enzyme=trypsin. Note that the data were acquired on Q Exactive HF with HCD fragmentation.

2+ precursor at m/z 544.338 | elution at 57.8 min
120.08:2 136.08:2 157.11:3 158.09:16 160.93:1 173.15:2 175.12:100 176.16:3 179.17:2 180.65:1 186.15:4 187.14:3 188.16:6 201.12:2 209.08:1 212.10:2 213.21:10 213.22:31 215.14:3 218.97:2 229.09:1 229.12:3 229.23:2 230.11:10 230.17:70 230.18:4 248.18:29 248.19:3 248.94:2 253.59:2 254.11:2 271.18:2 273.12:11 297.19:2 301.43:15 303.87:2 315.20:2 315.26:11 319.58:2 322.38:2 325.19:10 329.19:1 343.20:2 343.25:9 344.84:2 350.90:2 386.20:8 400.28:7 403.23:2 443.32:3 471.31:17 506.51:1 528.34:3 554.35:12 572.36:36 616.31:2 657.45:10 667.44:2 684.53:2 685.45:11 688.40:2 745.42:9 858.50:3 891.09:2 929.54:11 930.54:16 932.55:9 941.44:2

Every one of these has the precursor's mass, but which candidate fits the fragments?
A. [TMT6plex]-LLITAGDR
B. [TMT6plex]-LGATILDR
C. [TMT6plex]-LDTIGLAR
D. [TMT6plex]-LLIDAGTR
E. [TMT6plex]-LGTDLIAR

(B)
Count the b and y ions that match: 3 for A, 9 for B, 3 for C, 3 for D and 5 for E.

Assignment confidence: 0.98
Fragment assignments: y1-H2O 157.11; y1-NH3 158.09; y1 175.12; internal-TI-CO 187.14; internal-LD-CO 201.12; internal-GAT-H2O 212.10; internal-TI 215.14; internal-LD 229.12; internal-GAT 230.11; cleaved tag 230.17; y2-NH3 273.12; a1 315.26; internal-GATI 343.20; b1 343.25; y3-NH3 386.20; b2 400.28; y3 403.23; a3 443.32; b3 471.31; b4-H2O 554.35; b4 572.36; a5 657.45; b5-H2O 667.44; b5 685.45; y6 688.40; y7 745.42